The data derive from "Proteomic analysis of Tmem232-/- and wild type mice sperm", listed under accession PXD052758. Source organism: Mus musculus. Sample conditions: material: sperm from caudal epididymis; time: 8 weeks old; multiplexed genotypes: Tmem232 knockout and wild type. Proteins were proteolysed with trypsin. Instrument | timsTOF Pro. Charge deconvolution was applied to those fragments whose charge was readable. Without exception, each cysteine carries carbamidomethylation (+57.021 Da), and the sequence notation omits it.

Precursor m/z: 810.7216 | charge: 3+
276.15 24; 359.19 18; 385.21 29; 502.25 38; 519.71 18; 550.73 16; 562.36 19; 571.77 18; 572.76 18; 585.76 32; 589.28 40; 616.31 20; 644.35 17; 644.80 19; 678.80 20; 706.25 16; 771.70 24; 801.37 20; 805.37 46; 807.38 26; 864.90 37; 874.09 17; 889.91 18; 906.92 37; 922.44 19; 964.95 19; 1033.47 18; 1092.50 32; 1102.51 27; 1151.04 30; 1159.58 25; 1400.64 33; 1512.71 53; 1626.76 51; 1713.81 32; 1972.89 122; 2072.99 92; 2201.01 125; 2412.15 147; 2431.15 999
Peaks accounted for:
m/z 276.15: y2
m/z 359.19: b3
m/z 502.25: y4
m/z 585.76: b11++
m/z 589.28: y5
m/z 805.37: y15-NH3++
m/z 807.38: b15++
m/z 864.90: b16++
m/z 906.92: y17++
m/z 964.95: b18++
m/z 1033.47: b10
m/z 1092.50: y20-NH3++
m/z 1159.58: y10
m/z 1512.71: b14
m/z 1626.76: y15
m/z 1713.81: y16
m/z 1972.89: y18
m/z 2201.01: y20
Rank 1: TKEVCVSGGDHTQLTDLSPEEK 0.99
PTMs: only the fixed ones; Mass error: +2.0 ppm; Intensity explained: 32%; Cleavages seen: 15 of 21; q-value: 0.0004; Taxon: Mus musculus; Neutral mass: 2429.143 Da; Residues the ladder does not order: T1-K2, G8-D10, Q13-L14, P19-E20, E21-K22